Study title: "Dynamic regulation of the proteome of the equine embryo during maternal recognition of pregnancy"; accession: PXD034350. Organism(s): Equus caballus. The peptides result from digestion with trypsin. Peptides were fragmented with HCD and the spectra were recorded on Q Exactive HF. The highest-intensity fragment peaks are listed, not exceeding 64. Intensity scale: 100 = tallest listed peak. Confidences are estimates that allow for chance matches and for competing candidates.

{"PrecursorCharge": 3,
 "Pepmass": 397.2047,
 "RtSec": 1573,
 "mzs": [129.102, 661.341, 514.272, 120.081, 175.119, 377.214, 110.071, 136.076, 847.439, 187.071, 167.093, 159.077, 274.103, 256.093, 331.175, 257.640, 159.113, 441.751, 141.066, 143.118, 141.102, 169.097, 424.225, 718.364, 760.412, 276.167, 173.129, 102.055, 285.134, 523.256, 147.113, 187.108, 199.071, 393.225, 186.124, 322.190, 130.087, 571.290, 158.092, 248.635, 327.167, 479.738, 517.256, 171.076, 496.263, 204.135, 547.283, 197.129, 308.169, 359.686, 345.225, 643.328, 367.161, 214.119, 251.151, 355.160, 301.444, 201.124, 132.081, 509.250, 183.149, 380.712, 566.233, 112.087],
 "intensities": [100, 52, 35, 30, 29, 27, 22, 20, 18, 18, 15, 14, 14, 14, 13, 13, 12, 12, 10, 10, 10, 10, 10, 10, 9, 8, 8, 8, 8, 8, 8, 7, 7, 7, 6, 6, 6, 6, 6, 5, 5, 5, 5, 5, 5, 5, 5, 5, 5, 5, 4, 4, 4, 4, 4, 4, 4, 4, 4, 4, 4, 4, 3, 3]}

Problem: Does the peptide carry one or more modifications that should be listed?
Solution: Yes, the peptide bears carbamidomethylation on the N-terminus.

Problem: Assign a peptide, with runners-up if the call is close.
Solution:
- [+57.0215]-VGESVFHTTR: 0.85

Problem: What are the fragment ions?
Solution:
| m/z | ion |
|---|---|
| 129.10 | a1 |
| 661.34 | y5 |
| 514.27 | y4 |
| 120.08 | imm(F) |
| 175.12 | y1 |
| 377.21 | y3 |
| 110.07 | imm(H) |
| 847.44 | y7 |
| 187.07 | int. GE |
| 159.08 | int. GE-CO |
| 274.10 | int. GES |
| 256.09 | int. GES-H2O |
| 331.18 | y5(2+) |
| 257.64 | y4(2+) |
| 159.11 | int. SV-CO |
| 169.10 | int. SV-H2O |
| 424.23 | y7(2+) |
| 760.41 | y6 |
| 276.17 | y2 |
| 102.06 | imm(E) |
| 285.13 | int. FH |
| 187.11 | int. SV |
| 186.12 | a2 |
| 158.09 | y1-NH3 |
| 248.64 | y4-H2O(2+) |
| 479.74 | y8-H2O(2+) |
| 517.26 | y9(2+) |
| 496.26 | y4-H2O |
| 643.33 | y5-H2O |
| 214.12 | b2 |
| 380.71 | y6(2+) |
| 112.09 | imm(R-NH3) |

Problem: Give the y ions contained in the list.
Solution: y1, y2, y3, y4, y5, y6, y7 and y9.

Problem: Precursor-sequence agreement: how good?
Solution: That is an error of +3.0 ppm, since the calculated m/z is 397.2035.

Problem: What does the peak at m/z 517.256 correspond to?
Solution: m/z 517.256 represents y9(2+), namely the last 9 residues (GESVFHTTR), charge 2+.